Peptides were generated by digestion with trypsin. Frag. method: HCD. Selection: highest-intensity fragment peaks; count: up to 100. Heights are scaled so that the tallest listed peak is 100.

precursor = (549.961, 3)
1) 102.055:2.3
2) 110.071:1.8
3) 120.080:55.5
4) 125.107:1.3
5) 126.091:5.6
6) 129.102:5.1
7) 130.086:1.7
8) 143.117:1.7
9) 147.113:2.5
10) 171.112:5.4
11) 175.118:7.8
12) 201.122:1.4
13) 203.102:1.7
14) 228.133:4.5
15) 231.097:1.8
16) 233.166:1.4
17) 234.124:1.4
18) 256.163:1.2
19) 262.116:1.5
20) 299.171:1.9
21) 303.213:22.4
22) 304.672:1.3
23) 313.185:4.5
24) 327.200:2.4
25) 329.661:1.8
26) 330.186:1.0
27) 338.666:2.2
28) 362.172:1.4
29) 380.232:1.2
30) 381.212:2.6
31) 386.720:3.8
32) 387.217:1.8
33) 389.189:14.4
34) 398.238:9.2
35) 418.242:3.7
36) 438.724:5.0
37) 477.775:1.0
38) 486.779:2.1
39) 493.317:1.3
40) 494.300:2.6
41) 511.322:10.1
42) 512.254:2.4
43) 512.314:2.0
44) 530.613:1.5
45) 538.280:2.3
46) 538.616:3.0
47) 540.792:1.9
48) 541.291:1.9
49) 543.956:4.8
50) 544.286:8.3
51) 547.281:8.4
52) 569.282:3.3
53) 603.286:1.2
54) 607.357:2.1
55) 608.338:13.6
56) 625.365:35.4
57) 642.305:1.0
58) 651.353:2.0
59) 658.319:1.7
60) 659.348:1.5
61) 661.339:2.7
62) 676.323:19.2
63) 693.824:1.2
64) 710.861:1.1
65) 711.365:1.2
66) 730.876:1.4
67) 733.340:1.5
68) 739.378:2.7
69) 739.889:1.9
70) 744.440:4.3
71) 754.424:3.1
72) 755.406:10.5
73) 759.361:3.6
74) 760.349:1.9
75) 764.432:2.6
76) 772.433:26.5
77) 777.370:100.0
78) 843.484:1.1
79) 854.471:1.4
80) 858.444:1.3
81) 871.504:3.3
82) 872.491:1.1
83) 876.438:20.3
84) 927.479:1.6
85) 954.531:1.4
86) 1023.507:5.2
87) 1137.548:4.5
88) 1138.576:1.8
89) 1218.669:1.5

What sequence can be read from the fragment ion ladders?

At charge 3+, a precursor m/z of 549.961 gives a neutral mass of 1646.861 Da.

Starting from water plus a proton (19.018), the y series reads from the C-terminus:
y1 175.118: +156.100 = R
y2 303.213: +128.095 = K
y3 418.242: +115.029 = D
y4 547.281: +129.039 = E
y5 676.323: +129.042 = E
y6 777.370: +101.047 = T
y7 876.438: +99.068 = V
y8 1023.507: +147.069 = F
y9 1137.548: +114.041 = N
Intact peptide (MH+) less the final y ion: 510.32 = a stretch that the mass alone does not identify

b ladder from the N-terminus, baseline proton = 1.007:
b 171.112: +170.105 = maybe A + V, or G + L/I; order not shown
b 228.133: +57.021 = G
b 327.200: +99.067 = V
b 398.238: +71.038 = A
b 511.322: +113.084 = L/I
b 625.365: +114.043 = N
b 772.433: +147.068 = F
b 871.504: +99.071 = V

Together the steps give {170.105}GVALNFVTEEDKR, with each open stretch written as its mass. I and L are not distinguished.

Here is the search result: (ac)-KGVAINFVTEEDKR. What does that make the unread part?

The gap of 170.105 is (ac)-K, calculated 170.106.
Whole peptide: calculated 1646.863 Da, measured 1646.861.

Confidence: 99%
Labelled peaks:
777.37 → y6
120.08 → imm(F)
625.37 → b6
772.43 → b7
303.21 → y2
876.44 → y7
676.32 → y5
389.19 → y6++
608.34 → b6-NH3
755.41 → b7-NH3
511.32 → b5
398.24 → b4
547.28 → y4
544.29 → precursor-NH3+++
175.12 → y1
171.11 → b1
1023.51 → y8
438.72 → y7++
543.96 → precursor-H2O+++
228.13 → b2
1137.55 → y9
313.19 → b6++
744.44 → a7
386.72 → b7++
418.24 → y3
759.36 → y6-H2O
569.28 → y9++
871.50 → b8
754.42 → b7-H2O
739.38 → y13++
661.34 → y11++
381.21 → b4-NH3
494.30 → b5-NH3
327.20 → b3
512.25 → y8++
102.06 → imm(E)
338.67 → y5++
486.78 → b9++
607.36 → b6-H2O
760.35 → y6-NH3
299.17 → int AIN
231.10 → int TE
329.66 → y5-H2O++
203.10 → int TE-CO
143.12 → a1
658.32 → y5-H2O
262.12 → int NF
234.12 → int NF-CO
201.12 → int VT
854.47 → b8-NH3
730.88 → y13-NH3++
954.53 → b9-H2O
304.67 → b6-NH3++
493.32 → b5-H2O
256.16 → b5++
380.23 → b4-H2O
477.78 → b9-H2O++